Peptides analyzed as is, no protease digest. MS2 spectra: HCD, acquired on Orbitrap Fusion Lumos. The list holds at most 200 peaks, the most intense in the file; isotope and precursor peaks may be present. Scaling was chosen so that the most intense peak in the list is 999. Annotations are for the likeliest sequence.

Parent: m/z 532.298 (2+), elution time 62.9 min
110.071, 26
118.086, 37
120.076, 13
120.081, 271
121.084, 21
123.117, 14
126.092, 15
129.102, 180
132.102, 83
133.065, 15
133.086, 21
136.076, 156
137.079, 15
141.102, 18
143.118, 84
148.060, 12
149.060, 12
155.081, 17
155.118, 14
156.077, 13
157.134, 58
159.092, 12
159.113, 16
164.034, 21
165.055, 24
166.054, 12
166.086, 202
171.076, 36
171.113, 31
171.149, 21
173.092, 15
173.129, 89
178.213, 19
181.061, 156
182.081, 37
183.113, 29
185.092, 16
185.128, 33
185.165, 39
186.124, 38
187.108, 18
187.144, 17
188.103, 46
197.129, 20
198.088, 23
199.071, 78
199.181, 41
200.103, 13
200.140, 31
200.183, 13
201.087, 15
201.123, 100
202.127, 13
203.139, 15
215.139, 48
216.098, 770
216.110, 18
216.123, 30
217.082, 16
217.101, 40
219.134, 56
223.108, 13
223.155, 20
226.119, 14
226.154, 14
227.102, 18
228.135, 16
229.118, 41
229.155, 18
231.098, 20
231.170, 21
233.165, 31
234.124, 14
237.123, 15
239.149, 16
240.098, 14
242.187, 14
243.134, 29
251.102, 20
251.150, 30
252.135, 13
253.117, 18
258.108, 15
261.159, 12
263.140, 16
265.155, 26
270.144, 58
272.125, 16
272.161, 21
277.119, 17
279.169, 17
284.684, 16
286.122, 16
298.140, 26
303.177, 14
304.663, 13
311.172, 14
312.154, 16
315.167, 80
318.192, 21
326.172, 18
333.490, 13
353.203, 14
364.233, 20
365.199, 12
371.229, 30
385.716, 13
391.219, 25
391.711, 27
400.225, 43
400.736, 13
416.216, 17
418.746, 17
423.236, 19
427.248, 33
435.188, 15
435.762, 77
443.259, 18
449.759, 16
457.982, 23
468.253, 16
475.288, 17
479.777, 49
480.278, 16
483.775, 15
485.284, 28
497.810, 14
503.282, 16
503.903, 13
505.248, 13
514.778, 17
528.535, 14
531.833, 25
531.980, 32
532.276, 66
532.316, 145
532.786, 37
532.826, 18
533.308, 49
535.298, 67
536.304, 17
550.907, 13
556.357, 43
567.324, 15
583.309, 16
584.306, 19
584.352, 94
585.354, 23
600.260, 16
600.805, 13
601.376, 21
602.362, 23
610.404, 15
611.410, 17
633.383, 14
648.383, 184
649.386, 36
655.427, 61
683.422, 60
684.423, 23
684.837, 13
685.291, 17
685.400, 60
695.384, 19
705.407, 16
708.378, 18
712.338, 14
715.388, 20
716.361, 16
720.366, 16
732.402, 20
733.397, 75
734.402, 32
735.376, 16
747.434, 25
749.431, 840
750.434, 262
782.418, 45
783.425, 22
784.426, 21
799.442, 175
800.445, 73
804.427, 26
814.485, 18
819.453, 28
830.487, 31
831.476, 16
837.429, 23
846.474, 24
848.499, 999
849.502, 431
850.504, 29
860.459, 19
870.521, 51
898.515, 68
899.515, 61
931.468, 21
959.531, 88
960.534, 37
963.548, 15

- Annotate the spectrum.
  166.086 is y1, 265.155 is y2, 535.298 is y4, 648.383 is y5, 749.431 is y6, 848.499 is y7, 216.098 is b2, 315.167 is b3, 416.216 is b4, 685.400 is b6, 799.442 is b7, 400.225 is b7 2+, 898.515 is b8, 449.759 is b8 2+, 732.402 is y6-NH3, 830.487 is y7-H2O, 831.476 is y7-NH3, 959.531 is y8-NH3, 479.777 is y8-H2O 2+, 198.088 is b2-H2O, 199.071 is b2-NH3, 298.140 is b3-NH3, 782.418 is b7-NH3, 391.219 is b7-H2O 2+, 391.711 is b7-NH3 2+, 188.103 is a2, 870.521 is a8, 173.129 is int(VT-CO), 183.113 is int(VT-H2O), 187.144 is int(TL-CO), 197.129 is int(TL-H2O), 200.140 is int(QV-CO), 201.123 is int(VT), 215.139 is int(TL), 228.135 is int(QV), 485.284 is int(TLRN), 120.081 is immonium F, 121.084 is immonium F iso1, 202.127 is int(VT) iso1, 480.278 is y8-H2O 2+ iso1, 536.304 is y4 iso1, 649.386 is y5 iso1, 750.434 is y6 iso1, 783.425 is b7-NH3 iso1, 784.426 is b7-NH3 iso2, 800.445 is b7 iso1, 849.502 is y7 iso1, 850.504 is y7 iso2, 899.515 is b8 iso1, 960.534 is y8-NH3 iso1

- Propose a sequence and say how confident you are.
  SQVTLRNVF, 99%

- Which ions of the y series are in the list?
  y1, y2, y4, y5, y6 and y7.